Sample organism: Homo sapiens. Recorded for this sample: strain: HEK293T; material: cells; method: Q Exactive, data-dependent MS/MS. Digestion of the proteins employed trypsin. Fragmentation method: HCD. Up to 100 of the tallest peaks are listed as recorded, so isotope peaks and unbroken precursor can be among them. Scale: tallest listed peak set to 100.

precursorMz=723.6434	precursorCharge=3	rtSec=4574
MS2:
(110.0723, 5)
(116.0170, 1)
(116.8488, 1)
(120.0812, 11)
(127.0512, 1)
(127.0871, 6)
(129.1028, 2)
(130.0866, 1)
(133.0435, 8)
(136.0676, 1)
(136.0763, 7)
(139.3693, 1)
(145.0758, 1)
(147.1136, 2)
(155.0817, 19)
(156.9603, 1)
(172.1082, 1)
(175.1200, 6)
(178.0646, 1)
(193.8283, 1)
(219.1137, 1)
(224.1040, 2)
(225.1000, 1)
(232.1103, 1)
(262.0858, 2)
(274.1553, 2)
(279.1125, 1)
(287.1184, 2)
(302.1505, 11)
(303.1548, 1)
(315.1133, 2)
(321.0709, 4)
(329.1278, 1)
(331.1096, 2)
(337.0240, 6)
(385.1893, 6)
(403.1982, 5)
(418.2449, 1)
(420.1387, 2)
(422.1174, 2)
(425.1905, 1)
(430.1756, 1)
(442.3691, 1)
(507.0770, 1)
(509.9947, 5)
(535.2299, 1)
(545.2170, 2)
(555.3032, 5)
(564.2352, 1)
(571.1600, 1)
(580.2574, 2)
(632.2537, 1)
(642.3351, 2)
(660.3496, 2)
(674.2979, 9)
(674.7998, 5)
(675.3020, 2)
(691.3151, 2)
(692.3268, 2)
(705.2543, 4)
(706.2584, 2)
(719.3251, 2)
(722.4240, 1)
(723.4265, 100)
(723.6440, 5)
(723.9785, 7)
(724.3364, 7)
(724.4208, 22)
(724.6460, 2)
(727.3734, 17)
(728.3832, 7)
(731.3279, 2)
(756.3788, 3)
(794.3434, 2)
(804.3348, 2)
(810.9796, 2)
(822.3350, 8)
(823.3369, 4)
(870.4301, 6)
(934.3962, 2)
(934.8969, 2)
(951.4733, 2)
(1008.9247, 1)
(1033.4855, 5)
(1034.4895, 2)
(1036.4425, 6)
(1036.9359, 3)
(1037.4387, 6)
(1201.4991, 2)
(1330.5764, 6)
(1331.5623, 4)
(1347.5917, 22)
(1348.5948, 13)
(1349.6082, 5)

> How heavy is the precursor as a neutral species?
M = (m/z − 1.00728) × 3 = 2167.908 Da.

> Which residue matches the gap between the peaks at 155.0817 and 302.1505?
Spacing 147.0688 -> phenylalanine (F), residue mass 147.0684.

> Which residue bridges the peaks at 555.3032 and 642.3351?
The match is serine (S): gap 87.0319, residue mass 87.0320.

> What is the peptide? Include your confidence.
1. PGFTC[Carbamidomethyl]C[Carbamidomethyl]VPGC[Carbamidomethyl]YNNSHRDK [99%]

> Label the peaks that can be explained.
y_11+ 1347.5917
b_2+ 155.0817
y_11+ isotope 1348.5948
b_3+ 302.1505
imm. F 120.0812
y_11++ 674.2979
b_7+ 822.3350
imm. C(cam) 133.0435
parent+++ isotope 723.9785
imm. Y 136.0763
y_17++ 2nd isotope 1037.4387
y_17++ 1036.4425
y_11-NH3+ 1330.5764
a_2+ 127.0871
b_4-H2O+ 385.1893
y_7+ 870.4301
parent+++ 723.6440
y_11+ 2nd isotope 1349.6082
imm. H 110.0723
y_11++ isotope 674.7998
y_8+ 1033.4855
y_4+ 555.3032
b_4+ 403.1982
b_7+ isotope 823.3369
b_6-H2O+ 705.2543
internal C[Carbamidomethyl]C[Carbamidomethyl] 321.0709
y_6+ 756.3788
y_17++ isotope 1036.9359
y_1-H2O+ 129.1028
b_7-H2O+ 804.3348
internal TC[Carbamidomethyl]C[Carbamidomethyl] 422.1174
internal PGC[Carbamidomethyl] 315.1133
internal C[Carbamidomethyl]C[Carbamidomethyl]V 420.1387
y_15++ 934.3962
y_11++ 2nd isotope 675.3020
y_1+ 147.1136
internal TC[Carbamidomethyl] 262.0858
y_8+ isotope 1034.4895
b_5-H2O+ 545.2170
y_5+ 642.3351
y_15++ isotope 934.8969
a_3+ 274.1553
b_6-H2O+ isotope 706.2584
y_3+ 418.2449
internal SH 225.1000
b_3+ isotope 303.1548
y_1-NH3+ 130.0866